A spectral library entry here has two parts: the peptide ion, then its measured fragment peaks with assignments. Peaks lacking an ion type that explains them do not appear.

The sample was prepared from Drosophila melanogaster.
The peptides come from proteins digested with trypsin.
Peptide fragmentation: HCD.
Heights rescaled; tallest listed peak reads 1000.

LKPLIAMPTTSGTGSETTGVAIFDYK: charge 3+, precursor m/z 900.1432
104.05|89 (imm. M)
120.08|163 (imm. F)
129.10|1000 (y1-H2O)
130.09|90 (y1-NH3)
136.08|222 (imm. Y)
147.11|161 (y1)
159.08|79 (int. GT)
183.15|200 (int. PL-CO)
185.13|155 (int. IA)
211.15|258 (int. PL)
217.08|70 (int. SE)
242.19|264 (b2)
300.16|69 (int. PTT)
310.18|370 (y2)
324.23|206 (int. PLI)
339.24|84 (b3)
395.27|338 (int. PLIA)
425.21|271 (y3)
452.32|95 (b4)
526.31|301 (int. PLIAM)
548.39|87 (b5-NH3)
572.27|555 (y4)
685.36|156 (y5)
756.40|480 (y6)
767.49|269 (b7)
855.47|230 (y7)
912.49|638 (y8)
1013.53|362 (y9)
1114.59|499 (y10)
1243.62|133 (y11)
1330.65|134 (y12)
1387.67|112 (y13)
1545.75|72 (y15)
P(correct): 99%

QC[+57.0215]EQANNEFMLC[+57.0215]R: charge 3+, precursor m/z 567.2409
101.07|89 (a1)
102.06|279 (imm. E)
104.05|171 (imm. M)
120.08|920 (imm. F)
158.09|164 (y1-NH3)
175.12|353 (y1)
186.09|107 (int. AN)
226.08|116 (int. NE-H2O)
244.09|119 (int. NE)
272.07|202 (b2-NH3)
279.12|129 (int. FM)
289.10|85 (b2)
318.12|109 (y2-NH3)
335.15|205 (y2)
418.14|124 (b3)
431.21|136 (y3-NH3)
448.24|536 (y3)
528.19|140 (b4-H2O)
546.20|102 (b4)
579.28|868 (y4)
600.21|184 (b5-NH3)
726.35|1000 (y5)
837.38|82 (y6-H2O)
855.39|153 (y6)
957.34|111 (b8-NH3)
P(correct): 99%

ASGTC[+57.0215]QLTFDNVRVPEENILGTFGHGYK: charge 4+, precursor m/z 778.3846
120.08|303 (imm. F)
129.10|63 (y1-H2O)
131.08|125 (a2)
133.04|65 (imm. C(cam))
136.08|53 (imm. Y)
147.11|65 (y1)
159.08|130 (b2)
198.09|72 (b3-H2O)
227.10|55 (int. PE)
289.10|155 (int. C[+57.0215]Q)
299.14|53 (b4-H2O)
317.15|74 (b4)
356.15|59 (int. PEE)
367.20|78 (y3)
402.18|67 (int. C[+57.0215]QL)
470.19|218 (int. PEEN)
481.25|52 (y9-H2O(2+))
504.26|78 (y4)
561.28|125 (y5)
583.28|47 (int. PEENI)
606.32|48 (y16(3+))
700.31|52 (b7-H2O)
708.35|147 (y6)
718.32|53 (b7)
809.40|146 (y7)
848.41|138 (y8-H2O)
866.42|1000 (y8)
961.49|102 (y9-H2O)
979.50|560 (y9)
1009.97|48 (b18(2+))
1146.58|68 (y20(2+))
1188.60|69 (y21-NH3(2+))
1197.11|90 (y21(2+))
1549.75|59 (b14)
P(correct): 99%

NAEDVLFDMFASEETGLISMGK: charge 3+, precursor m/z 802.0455
102.06|63 (imm. E)
104.05|187 (imm. M)
120.08|1000 (imm. F)
129.10|233 (y1-H2O)
130.09|72 (y1-NH3)
147.11|168 (y1)
158.09|62 (a2)
186.09|167 (b2)
201.12|133 (int. IS)
204.14|186 (y2)
263.10|82 (int. FD)
335.18|94 (y3)
422.21|270 (y4)
430.16|152 (b4)
529.23|99 (b5)
535.29|115 (y5)
642.31|80 (b6)
705.40|215 (y7)
806.45|132 (y8)
904.41|140 (b8)
935.48|93 (y9)
1035.45|112 (b9)
1151.57|125 (y11)
1222.61|90 (y12)
P(correct): 99%